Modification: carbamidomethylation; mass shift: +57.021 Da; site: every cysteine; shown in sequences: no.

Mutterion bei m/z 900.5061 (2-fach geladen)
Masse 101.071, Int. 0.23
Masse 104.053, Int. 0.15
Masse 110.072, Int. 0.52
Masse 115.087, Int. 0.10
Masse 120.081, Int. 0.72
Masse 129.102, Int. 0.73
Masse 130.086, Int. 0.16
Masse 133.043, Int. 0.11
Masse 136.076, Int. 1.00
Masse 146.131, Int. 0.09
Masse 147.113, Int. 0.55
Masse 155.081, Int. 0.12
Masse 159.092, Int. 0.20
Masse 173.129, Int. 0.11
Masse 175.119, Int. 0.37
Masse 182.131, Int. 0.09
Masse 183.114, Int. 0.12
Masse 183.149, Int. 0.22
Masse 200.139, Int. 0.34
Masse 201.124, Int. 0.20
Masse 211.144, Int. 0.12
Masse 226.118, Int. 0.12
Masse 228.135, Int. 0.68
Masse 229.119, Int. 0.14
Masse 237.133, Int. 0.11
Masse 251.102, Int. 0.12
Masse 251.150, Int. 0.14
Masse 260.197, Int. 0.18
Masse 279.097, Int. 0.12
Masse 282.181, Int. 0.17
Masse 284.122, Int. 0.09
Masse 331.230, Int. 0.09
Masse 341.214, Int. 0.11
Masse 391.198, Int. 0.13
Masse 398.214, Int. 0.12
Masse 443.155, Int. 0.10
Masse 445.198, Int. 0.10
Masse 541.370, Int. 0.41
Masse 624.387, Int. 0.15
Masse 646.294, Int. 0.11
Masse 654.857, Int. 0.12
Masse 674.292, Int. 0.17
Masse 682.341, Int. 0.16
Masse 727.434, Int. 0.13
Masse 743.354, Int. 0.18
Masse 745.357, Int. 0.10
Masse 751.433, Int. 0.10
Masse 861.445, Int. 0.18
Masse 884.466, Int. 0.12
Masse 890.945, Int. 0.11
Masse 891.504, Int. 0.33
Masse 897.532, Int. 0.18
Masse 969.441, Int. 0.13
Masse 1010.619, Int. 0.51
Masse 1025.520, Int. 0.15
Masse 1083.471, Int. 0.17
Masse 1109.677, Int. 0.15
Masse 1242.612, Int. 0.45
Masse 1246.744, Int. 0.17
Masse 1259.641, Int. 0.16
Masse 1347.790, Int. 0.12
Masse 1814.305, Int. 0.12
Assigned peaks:
a1: 101.071
imm(H): 110.072
y1-H2O: 129.102
y1-NH3: 130.086
imm(Y): 136.076
y1: 147.113
int. PL-CO: 183.149
a2: 200.139
int. PL: 211.144
b2: 228.135
int. HV: 237.133
y2: 260.197
int. PLA: 282.181
int. GEP: 284.122
y3: 331.230
b3: 391.198
y5: 541.370
b5-NH3: 674.292
y7: 727.434
precursor-H2O^2: 891.504
y9: 897.532
y10: 1010.619
y11: 1109.677
b11-NH3: 1242.612
y12: 1246.744
b11: 1259.641
Rank 1: QVYYHVLGLGEPLALK
Confidence: almost certain
Backbone bonds with an ion: 11 of 15
Neutral mass: 1798.998 Da

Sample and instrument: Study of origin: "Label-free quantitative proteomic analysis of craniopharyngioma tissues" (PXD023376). The sample originates from Homo sapiens. The sample: material: tumor tissue; clinical group: adamantinomatous craniopharyngioma. Proteolytic enzyme: trypsin. Fragmentation was carried out by HCD, with Q Exactive Plus as the instrument.